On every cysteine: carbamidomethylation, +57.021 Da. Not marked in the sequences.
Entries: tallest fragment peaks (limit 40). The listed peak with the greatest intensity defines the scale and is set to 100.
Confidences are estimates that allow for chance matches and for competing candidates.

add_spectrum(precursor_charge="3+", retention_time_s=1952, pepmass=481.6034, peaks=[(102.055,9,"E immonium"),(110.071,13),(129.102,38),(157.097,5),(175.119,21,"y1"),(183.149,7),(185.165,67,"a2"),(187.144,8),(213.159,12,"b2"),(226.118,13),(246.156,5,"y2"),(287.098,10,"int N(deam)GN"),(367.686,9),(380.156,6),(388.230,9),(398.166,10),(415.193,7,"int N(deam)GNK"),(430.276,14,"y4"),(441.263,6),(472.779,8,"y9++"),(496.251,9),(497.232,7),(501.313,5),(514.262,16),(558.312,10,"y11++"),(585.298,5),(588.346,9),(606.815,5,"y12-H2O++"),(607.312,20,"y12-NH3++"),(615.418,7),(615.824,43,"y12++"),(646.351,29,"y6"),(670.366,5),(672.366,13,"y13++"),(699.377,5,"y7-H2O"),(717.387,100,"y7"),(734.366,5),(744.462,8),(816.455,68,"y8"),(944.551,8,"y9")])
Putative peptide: VLN(deam)GNKVASEALAR
Match probability: 0.98
Lower-ranked matches: none in contention
PTMs: deamidation on N3
Formula: C61H107N19O21
Calculated monoisotopic mass: 1441.7889 Da
Share of listed intensity explained: 70%
Bonds covered: 10 of 13
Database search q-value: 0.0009
Neutral mass: 1441.788 Da

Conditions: Sample species: Homo sapiens. The sample: material: right atrium biopsy; clinical group: mitral valve regurgitation; fraction: 1. Proteolysis was carried out with trypsin. The instrument in this experiment was Q Exactive; ions were fragmented by HCD.